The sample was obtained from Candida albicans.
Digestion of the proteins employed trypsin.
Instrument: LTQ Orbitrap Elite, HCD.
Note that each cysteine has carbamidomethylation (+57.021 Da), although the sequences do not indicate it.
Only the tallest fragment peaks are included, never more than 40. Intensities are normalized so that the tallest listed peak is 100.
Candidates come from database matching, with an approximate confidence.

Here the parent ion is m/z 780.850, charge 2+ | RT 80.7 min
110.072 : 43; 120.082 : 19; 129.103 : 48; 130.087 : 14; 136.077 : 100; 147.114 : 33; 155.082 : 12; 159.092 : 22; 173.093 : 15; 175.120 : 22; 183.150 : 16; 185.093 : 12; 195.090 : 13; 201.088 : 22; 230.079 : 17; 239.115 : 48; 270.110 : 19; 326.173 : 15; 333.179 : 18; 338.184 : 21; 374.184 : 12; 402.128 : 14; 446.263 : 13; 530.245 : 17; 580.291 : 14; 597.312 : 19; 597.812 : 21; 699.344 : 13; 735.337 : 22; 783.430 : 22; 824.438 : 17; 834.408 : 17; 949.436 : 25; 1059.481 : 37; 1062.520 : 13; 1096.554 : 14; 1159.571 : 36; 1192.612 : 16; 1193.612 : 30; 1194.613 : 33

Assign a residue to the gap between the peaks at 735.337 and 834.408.
The spacing of 99.071 matches valine (V), whose residue mass is 99.068.

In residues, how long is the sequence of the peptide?
A total of 14 residues.

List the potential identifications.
{"GDNDPLDVCEIGEK": 0.99}

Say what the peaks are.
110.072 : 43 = ?; 120.082 : 19 = ?; 129.103 : 48 = y1-H2O; 130.087 : 14 = y1-NH3; 136.077 : 100 = ?; 147.114 : 33 = y1; 155.082 : 12 = ?; 159.092 : 22 = ?; 173.093 : 15 = ?; 175.120 : 22 = ?; 183.150 : 16 = ?; 185.093 : 12 = ?; 195.090 : 13 = ?; 201.088 : 22 = ?; 230.079 : 17 = ?; 239.115 : 48 = ?; 270.110 : 19 = ?; 326.173 : 15 = internal-DPL; 333.179 : 18 = y3; 338.184 : 21 = ?; 374.184 : 12 = ?; 402.128 : 14 = b4; 446.263 : 13 = y4; 530.245 : 17 = ?; 580.291 : 14 = y10++; 597.312 : 19 = ?; 597.812 : 21 = ?; 699.344 : 13 = ?; 735.337 : 22 = y6; 783.430 : 22 = ?; 824.438 : 17 = ?; 834.408 : 17 = y7; 949.436 : 25 = y8; 1059.481 : 37 = ?; 1062.520 : 13 = y9; 1096.554 : 14 = ?; 1159.571 : 36 = y10; 1192.612 : 16 = ?; 1193.612 : 30 = ?; 1194.613 : 33 = ?

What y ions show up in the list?
y1, y3, y4, y6, y7, y8, y9 and y10.

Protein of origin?
Inorganic pyrophosphatase (IPP1, P83777), residues 116 to 129.

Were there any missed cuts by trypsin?
No site was missed.